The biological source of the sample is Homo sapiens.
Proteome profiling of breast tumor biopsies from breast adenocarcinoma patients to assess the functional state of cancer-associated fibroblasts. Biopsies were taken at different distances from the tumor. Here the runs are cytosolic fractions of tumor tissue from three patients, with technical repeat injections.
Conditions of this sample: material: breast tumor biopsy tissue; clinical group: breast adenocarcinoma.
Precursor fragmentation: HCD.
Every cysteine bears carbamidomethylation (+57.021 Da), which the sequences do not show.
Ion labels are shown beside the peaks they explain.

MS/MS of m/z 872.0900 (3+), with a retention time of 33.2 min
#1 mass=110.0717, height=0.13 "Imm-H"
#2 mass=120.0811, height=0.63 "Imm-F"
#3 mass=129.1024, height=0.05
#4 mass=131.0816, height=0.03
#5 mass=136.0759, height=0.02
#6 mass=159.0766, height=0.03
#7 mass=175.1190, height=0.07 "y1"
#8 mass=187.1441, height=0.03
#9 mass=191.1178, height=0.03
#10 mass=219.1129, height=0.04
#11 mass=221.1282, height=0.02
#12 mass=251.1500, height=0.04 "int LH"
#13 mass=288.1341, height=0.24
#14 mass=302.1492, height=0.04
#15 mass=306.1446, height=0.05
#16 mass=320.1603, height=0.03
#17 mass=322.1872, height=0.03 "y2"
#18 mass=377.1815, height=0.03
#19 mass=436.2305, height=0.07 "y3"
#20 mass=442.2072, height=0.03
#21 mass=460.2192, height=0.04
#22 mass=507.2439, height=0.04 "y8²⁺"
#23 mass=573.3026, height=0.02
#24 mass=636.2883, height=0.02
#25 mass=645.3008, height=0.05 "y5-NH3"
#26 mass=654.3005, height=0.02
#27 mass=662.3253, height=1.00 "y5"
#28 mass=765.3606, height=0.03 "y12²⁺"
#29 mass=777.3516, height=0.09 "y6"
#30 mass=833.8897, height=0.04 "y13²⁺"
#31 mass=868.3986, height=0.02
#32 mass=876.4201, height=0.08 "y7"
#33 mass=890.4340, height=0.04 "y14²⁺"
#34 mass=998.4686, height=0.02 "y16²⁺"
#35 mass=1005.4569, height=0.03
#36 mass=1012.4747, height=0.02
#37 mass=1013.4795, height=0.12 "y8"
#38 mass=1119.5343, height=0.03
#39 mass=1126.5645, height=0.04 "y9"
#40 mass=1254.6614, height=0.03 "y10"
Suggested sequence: (+42.01)-TFSQLSELHCDKLHVDPENFR
Probability correct: 90%
PTMs: acetylation on the N-terminus
Chemical formula: C114H172N32O37S
Calculated monoisotopic mass: 2613.2282 Da
Explained intensity: 74%
Bond coverage: 13 of 20
Protein match: Hemoglobin subunit delta (HBD, P02042)
Protein positions: 85-105
Taxon: Homo sapiens
Residues whose order the peaks leave open: T1-L5, S6-E7, C10-D11, P17-E18